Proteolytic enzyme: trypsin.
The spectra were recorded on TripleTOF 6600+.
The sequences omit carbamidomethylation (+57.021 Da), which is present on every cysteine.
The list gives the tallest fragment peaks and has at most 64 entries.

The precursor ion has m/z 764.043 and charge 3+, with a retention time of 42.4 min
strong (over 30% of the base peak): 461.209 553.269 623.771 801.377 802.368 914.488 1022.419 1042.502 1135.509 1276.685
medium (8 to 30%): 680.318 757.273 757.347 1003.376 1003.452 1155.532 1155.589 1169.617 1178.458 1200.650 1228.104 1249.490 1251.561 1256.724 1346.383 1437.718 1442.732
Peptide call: SPHCLDPNTILQLFTACFR
P(correct): 0.60
Also possible: nothing close
What each peak is: 801.377 = y6; 1042.502 = y8; 1022.419 = b9; 1135.509 = b10; 680.318 = b12-17^2; 1155.589 = y9